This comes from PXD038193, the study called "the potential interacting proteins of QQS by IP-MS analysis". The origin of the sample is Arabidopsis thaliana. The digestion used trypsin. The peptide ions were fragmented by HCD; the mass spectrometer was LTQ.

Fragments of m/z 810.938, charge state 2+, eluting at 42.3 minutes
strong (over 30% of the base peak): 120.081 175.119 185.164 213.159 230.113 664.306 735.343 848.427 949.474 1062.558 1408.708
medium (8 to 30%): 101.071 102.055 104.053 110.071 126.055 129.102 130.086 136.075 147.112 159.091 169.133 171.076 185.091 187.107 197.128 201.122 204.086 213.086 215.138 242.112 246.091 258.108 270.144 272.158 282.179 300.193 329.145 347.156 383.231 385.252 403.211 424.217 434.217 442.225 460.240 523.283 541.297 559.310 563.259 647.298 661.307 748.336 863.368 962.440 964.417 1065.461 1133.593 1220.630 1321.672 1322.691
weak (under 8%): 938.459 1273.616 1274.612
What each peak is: 175.119 [y1]; 434.217 [y3]; 563.259 [y4]; 664.306 [y5]; 735.343 [y6]; 848.427 [y7]; 949.474 [y8]; 1062.558 [y9]; 1133.593 [y10]; 1220.630 [y11]; 1321.672 [y12]; 1408.708 [y13]; 213.159 [b2]; 300.193 [b3]; 559.310 [b6]; 282.179 [b3-H2O]; 383.231 [b4-H2O]; 541.297 [b6-H2O]; 185.164 [a2]; 187.107 [int. VS]; 197.128 [int. IT-H2O]; 215.138 [int. IT]; 272.158 [int. SAI]; 347.156 [int. STSA]; 102.055 [immonium E]
ID: LVSTSAITLATEC(cam)VR [very strong, 99%]
PTMs: carbamidomethylation on C13; Elemental formula: C68H121N19O24S; Explained intensity: 55%; Backbone bonds with an ion: 12 of 14; Specificity: one end was not made by the enzyme; Order taken from the database: L1-V2, C13-V14